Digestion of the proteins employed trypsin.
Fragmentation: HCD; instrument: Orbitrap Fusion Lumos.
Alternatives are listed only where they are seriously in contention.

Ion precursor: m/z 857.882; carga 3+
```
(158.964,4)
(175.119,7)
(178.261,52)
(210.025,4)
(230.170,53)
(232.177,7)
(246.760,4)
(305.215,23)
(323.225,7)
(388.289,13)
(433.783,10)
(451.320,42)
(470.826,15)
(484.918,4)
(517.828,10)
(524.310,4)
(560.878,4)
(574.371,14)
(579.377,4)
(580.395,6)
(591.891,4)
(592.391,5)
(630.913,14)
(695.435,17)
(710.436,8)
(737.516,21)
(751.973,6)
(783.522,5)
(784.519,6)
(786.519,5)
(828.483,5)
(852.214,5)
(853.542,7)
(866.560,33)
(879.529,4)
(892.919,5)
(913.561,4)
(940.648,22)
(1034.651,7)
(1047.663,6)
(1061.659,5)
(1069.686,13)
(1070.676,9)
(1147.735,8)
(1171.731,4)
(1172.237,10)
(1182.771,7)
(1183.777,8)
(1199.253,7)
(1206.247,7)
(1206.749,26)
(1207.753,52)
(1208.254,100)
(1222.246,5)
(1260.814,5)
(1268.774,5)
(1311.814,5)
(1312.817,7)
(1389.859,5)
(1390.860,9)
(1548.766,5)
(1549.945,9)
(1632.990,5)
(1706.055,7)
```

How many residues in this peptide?
Length: 12 residues.

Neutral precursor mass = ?
Multiplying (m/z − 1.00728) by 3 gives a neutral mass of 2570.624 Da.

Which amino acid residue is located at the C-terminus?
The residue is lysine (K).

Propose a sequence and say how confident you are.
1. [+304.2071]-K[+304.2071]EPALLELEGK[+304.2071]K[+304.2071] | very strong, 99%

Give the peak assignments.
305.215 (intact tag) | 433.783 (b2++) | 451.320 (y1) | 470.826 (y3++) | 517.828 (b4++) | 524.310 (internal PALLE) | 574.371 (b5++) | 591.891 (y5++) | 592.391 (y5++ 13C) | 630.913 (b6++) | 695.435 (b7++) | 737.516 (b1) | 751.973 (b8++) | 853.542 (y10++) | 866.560 (b2) | 940.648 (y3) | 1034.651 (b4) | 1069.686 (y4) | 1147.735 (b5) | 1182.771 (y5) | 1183.777 (y5 13C) | 1260.814 (b6) | 1311.814 (y6) | 1312.817 (y6 13C) | 1389.859 (b7)